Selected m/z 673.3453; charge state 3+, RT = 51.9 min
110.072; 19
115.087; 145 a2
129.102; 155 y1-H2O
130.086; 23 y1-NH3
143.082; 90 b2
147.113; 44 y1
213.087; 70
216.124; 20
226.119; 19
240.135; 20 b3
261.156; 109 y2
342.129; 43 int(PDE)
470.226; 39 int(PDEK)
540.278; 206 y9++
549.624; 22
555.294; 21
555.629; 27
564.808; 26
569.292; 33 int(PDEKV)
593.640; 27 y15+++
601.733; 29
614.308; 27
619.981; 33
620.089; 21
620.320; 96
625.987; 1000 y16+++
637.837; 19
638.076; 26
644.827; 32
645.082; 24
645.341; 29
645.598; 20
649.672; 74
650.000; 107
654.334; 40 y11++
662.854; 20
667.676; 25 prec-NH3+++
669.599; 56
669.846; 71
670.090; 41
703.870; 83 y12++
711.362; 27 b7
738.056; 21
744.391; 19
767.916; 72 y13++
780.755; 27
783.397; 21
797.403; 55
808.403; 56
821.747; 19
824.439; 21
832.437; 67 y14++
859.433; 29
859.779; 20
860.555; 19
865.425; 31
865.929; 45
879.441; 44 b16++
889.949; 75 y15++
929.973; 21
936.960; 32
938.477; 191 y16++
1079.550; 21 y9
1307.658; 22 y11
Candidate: AAPDEKVLDSGFREIENK
Reliability: firm, 99%
Could also be: none in contention
Chemical formula: C87H140N24O31 | Monoisotopic mass: 2017.0116 Da | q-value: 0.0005 | Protein match: Polymeric immunoglobulin receptor (PIGR, P01833) | Precursor neutral mass: 2017.014 Da | Order not fixed by the main ion series: L8-D9, S10-E16

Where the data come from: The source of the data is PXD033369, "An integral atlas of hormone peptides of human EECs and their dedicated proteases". Sample source (organism): Homo sapiens. Human ileum-derived organoids with doxycycline-inducible NEUROG3 were differentiated into enteroendocrine cells to study prohormone processing. CRISPR-Cas9 knockouts of hormone-processing proteases (PCSK1, PCSK2, PCSK1/PCSK2, CPE, CPB1 and others) were compared with parental and wild-type sibling clones by peptidomics of intracellular lysates and stimulated secretomes, in technical triplicates. Sample conditions: genotype: wild type. A protease was not used on the sample before the peptides were measured. These spectra were measured on Orbitrap Exploris 480.